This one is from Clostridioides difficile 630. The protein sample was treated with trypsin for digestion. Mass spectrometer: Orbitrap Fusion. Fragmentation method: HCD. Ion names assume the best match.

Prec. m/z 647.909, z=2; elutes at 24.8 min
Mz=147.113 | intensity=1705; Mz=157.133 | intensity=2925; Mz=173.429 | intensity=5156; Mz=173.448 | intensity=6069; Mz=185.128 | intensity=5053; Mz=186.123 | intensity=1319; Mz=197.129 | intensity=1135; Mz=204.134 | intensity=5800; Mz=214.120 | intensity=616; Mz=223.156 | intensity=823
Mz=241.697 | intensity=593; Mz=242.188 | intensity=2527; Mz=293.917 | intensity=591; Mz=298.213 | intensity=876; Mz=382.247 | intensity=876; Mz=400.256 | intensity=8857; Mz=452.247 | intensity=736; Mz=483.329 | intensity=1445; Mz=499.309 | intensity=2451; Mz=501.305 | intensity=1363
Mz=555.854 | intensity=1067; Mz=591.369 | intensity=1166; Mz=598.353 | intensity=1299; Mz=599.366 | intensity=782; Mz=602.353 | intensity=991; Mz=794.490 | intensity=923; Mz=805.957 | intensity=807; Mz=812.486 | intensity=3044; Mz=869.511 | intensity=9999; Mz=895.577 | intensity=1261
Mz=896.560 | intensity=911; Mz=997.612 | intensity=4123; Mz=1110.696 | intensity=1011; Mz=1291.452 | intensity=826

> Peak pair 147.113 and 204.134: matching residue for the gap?
gap=57.021; residue=glycine (G); residue mass=57.021

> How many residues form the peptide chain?
A total of 13 residues.

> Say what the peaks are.
147.113 [y1 +K], 204.134 [y2 +G], 400.256 [y4 +PV], 501.305 [y5 +T], 602.353 [y6 +T], 812.486 [y8 +PI], 869.511 [y9 +G], 997.612 [y10 +K], 499.309 [y10²⁺], 1110.696 [y11 +I], 555.854 [y11²⁺], 591.369 [y12²⁺ +A], 185.128 [b2 +IA], 298.213 [b3 +I], 483.329 [b5 +KG], 895.577 [b9], 186.123 [y2-H2O], 382.247 [y4-H2O], 794.490 [y8-H2O], 157.133 [a2], 197.129 [PV internal], 242.188 [IK internal]

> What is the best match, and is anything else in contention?
#1 IAIKGPITTPVGK, confident, 99%

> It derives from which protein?
Isocitrate dehydrogenase NAD-dependent (icd, Q18A33), residues 63 to 75.

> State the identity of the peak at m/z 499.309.
m/z 499.309 is assigned as y10²⁺, that is, the last 10 residues (KGPITTPVGK), charge 2+.